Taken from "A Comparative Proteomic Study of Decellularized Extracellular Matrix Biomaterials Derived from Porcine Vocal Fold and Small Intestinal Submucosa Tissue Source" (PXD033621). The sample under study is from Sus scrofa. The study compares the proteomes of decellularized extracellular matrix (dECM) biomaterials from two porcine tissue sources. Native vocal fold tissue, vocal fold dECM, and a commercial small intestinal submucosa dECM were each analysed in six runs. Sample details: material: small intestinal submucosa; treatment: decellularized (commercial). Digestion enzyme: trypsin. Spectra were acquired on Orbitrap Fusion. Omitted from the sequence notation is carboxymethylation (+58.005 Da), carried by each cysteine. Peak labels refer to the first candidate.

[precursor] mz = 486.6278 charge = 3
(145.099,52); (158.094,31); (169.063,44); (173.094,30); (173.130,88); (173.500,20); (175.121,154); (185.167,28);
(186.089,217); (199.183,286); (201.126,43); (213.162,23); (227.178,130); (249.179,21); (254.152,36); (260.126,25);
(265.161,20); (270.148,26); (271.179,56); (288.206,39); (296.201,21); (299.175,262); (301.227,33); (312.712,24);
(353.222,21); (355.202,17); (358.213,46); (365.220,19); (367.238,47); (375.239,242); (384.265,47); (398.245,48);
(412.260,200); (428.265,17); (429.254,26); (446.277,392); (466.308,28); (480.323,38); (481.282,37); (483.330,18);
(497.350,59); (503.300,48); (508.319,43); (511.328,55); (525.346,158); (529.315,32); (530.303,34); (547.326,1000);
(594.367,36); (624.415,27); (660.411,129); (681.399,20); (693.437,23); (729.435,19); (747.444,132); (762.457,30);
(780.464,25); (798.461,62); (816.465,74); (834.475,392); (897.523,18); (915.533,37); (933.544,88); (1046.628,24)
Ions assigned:
| m/z | ion |
|---|---|
| 175.121 | y1 |
| 288.206 | y2 |
| 375.239 | y3 |
| 446.277 | y4 |
| 547.326 | y5 |
| 660.411 | y6 |
| 747.444 | y7 |
| 834.475 | y8 |
| 933.544 | y9 |
| 1046.628 | y10 |
| 227.178 | b2 |
| 412.260 | b4 |
| 525.346 | b5 |
| 624.415 | b6 |
| 158.094 | y1-NH3 |
| 271.179 | y2-NH3 |
| 358.213 | y3-NH3 |
| 428.265 | y4-H2O |
| 429.254 | y4-NH3 |
| 529.315 | y5-H2O |
| 530.303 | y5-NH3 |
| 265.161 | y5-H2O++ |
| 729.435 | y7-H2O |
| 365.220 | y7-H2O++ |
| 816.465 | y8-H2O |
| 915.533 | y9-H2O |
| 508.319 | b5-NH3 |
| 693.437 | b7-H2O |
| 780.464 | b8-H2O |
| 199.183 | a2 |
| 384.265 | a4 |
| 497.350 | a5 |
| 145.099 | internal TA-CO |
| 173.094 | internal TA |
| 173.130 | internal SI-CO |
| 185.167 | internal IV-CO |
| 186.089 | internal GQ |
| 201.126 | internal SI |
| 213.162 | internal IV |
| 260.126 | internal TAS |
| 299.175 | internal IGQ |
| 398.245 | internal GQIV |
Proposed peptide: LIGQIVSSITASLR 0.99
Formula: C64H116N18O20
Theoretical neutral mass: 1456.8613 Da
Share of listed intensity explained: 87%
Bond coverage: 11 of 13
Measured neutral mass: 1456.862 Da